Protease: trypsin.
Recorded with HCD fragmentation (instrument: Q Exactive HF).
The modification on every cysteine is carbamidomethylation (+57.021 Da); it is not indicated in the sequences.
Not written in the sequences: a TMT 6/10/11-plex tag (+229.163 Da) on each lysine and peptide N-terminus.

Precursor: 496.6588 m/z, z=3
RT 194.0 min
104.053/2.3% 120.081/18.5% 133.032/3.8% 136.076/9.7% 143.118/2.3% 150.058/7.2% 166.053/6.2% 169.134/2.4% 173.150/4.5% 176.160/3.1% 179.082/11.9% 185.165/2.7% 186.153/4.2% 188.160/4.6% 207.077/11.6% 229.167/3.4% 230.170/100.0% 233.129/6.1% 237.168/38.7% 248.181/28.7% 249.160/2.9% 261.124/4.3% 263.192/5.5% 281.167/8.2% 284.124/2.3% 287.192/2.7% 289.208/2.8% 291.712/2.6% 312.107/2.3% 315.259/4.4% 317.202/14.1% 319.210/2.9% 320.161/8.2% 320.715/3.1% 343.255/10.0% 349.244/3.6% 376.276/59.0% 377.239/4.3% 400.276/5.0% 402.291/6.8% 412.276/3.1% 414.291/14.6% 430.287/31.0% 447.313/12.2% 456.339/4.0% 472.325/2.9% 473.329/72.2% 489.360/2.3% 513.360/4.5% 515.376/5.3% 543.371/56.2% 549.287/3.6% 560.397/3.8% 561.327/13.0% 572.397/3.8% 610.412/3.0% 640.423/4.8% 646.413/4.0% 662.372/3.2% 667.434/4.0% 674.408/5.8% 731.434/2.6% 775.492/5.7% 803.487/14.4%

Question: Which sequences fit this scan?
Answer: SLLPYIVPK - firm

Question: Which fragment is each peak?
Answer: 376.28 [y1] | 473.33 [y2] | 237.17 [y2++] | 572.40 [y3] | 317.20 [b1] | 430.29 [b2] | 543.37 [b3] | 640.42 [b4] | 803.49 [b5] | 412.28 [b2-H2O] | 289.21 [a1] | 402.29 [a2] | 515.38 [a3] | 775.49 [a5] | 233.13 [internal PY-CO] | 261.12 [internal PY] | 136.08 [imm(Y)] | 230.17 [cleaved tag]

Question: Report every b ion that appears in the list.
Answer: b1, b2, b3, b4 and b5.

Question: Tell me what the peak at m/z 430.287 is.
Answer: The ion b2 gives the peak at m/z 430.287; it corresponds to the first 2 residues (SL), charge 1+.

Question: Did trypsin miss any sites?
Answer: There are none.

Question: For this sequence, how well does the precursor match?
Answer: Since the calculated m/z is 496.6582, the error works out to +1.1 ppm.